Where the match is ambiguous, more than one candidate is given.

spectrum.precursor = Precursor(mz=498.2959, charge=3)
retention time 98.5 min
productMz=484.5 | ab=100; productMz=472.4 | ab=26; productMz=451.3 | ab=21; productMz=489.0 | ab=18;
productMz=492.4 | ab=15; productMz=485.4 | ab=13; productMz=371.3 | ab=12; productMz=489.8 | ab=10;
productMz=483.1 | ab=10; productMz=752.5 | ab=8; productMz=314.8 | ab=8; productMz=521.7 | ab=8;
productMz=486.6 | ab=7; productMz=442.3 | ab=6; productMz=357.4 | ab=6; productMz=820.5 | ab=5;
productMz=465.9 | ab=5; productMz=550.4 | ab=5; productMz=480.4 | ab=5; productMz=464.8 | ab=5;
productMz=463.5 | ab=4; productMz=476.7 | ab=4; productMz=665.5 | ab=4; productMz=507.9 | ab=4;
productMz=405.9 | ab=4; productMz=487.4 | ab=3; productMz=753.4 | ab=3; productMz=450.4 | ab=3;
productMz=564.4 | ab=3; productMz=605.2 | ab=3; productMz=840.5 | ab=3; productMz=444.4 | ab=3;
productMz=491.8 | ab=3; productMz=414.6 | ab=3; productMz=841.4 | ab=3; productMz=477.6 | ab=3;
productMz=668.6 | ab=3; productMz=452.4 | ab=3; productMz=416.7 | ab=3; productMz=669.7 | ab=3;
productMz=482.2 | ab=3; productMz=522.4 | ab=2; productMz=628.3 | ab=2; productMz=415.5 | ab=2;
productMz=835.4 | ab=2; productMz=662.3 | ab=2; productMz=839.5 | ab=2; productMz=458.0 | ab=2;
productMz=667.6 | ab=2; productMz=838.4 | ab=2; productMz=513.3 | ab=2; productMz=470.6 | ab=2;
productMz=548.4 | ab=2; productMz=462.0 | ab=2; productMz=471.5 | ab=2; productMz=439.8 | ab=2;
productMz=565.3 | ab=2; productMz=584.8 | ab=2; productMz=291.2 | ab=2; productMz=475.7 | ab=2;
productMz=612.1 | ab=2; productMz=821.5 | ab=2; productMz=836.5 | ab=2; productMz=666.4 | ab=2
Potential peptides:
#1 (+304.21)-HWLSDVK(+304.21) [0.99]
Chemical formula: C57[13C]14H111N13[15N]4O17
Calculated monoisotopic mass: 1491.8695 Da
Precursor mass error: -2.4 ppm
Share of listed intensity explained: 27%
Bond coverage: 6 of 6
Source protein: Microtubule-actin cross-linking factor 1, isoforms 1/2/3/4/5 (MACF1, Q9UPN3)
Location: 1202-1208
Organism: Homo sapiens
Residues the ladder does not order: none
Assignments: 371.3 -> b3²⁺ | 442.3 -> b1 | 451.3 -> y1 | 452.4 -> y1 iso1 | 472.4 -> b5²⁺ | 492.4 -> precursor-H2O³⁺ | 550.4 -> y2 | 628.3 -> b2 | 665.5 -> y3 | 666.4 -> y3 iso1 | 752.5 -> y4 | 753.4 -> y4 iso1

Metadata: Origin (species): Homo sapiens. Cleavage enzyme: trypsin. Fragmentation was carried out by CID, with Orbitrap Fusion as the instrument. The fragment scans are low resolution (about ±0.5 m/z).